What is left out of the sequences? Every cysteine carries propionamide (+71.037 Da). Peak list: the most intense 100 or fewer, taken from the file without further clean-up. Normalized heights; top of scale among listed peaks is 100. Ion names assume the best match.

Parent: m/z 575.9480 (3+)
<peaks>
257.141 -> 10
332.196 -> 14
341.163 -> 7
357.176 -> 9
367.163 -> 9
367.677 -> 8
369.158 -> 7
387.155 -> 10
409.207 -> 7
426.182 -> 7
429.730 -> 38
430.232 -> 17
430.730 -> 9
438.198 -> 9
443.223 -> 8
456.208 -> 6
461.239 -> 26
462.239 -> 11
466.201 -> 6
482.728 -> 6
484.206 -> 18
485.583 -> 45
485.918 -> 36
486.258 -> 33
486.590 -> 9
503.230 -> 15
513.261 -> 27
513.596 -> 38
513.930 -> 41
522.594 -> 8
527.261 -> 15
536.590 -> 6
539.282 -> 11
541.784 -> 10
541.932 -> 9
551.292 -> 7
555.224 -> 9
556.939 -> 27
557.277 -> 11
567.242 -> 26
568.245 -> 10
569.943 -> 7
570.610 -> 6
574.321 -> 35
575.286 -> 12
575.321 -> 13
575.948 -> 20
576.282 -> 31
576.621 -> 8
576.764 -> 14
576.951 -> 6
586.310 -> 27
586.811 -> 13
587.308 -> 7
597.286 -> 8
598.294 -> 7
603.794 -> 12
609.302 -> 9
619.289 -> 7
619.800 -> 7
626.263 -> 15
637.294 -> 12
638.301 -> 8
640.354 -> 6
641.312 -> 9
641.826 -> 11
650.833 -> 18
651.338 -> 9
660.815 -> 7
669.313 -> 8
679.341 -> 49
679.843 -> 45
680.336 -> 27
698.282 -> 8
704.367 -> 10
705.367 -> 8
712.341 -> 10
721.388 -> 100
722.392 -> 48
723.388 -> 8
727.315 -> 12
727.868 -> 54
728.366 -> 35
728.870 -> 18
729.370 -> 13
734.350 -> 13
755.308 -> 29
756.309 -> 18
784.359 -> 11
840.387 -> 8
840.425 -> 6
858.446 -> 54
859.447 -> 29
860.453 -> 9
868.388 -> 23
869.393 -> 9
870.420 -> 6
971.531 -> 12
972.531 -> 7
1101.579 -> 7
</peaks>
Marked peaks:
332.196  y3
461.239  y4
574.321  y5
721.388  y6
858.446  y7
429.730  y7++
971.531  y8
586.310  y10++
650.833  y11++
679.341  y12++
727.868  y13++
485.583  y13+++
513.261  y14+++
556.939  y15+++
369.158  b4
426.182  b5
555.224  b6
626.263  b7
755.308  b8
868.388  b9
503.230  b10++
443.223  y4-H2O
704.367  y6-NH3
840.425  y7-H2O
541.784  y9-H2O++
641.826  y11-H2O++
341.163  a4
727.315  a8
569.943  precursor-H2O+++
575.948  precursor+++
357.176  internal LEN
367.163  internal T[Dehydrated]PGE
387.155  internal GEAE
484.206  internal PGEAE
527.261  internal EIHF
597.286  internal PGEAEI
430.232  y7++ 13C
430.730  y7++ 13C2
462.239  y4 13C
485.918  y13+++ 13C
513.596  y14+++ 13C
513.930  y14+++ 13C2
557.277  y15+++ 13C
575.321  y5 13C
576.282  precursor+++ 13C
576.621  precursor+++ 13C2
576.951  precursor+++ 13C3
586.811  y10++ 13C
587.308  y10++ 13C2
651.338  y11++ 13C
679.843  y12++ 13C
705.367  y6-NH3 13C
722.392  y6 13C
728.366  y13++ 13C
728.870  y13++ 13C2
729.370  y13++ 13C3
756.309  b8 13C
859.447  y7 13C
860.453  y7 13C2
869.393  b9 13C
972.531  y8 13C
Putative peptide: GMT[Dehydrated]PGEAEIHFLENAK [strong]
PTMs: dehydration on T3
Precursor error: +1.7 ppm
Intensity explained: 76%
Cleavages seen: 13 of 15
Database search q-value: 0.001
Source protein: Band 4.1-like protein 1 (EPB41L1, Q9H4G0)
Location: 263-278
Taxon: Homo sapiens
Observed mass: 1724.822 Da
Residues whose order the peaks leave open: N14-K16

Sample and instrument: The sample was obtained from Homo sapiens. Experimental condition: material: cerebral cortex; clinical group: chronic traumatic encephalopathy; extract: sarkosyl-insoluble fraction. For digestion, trypsin was used. Instrument | timsTOF Pro.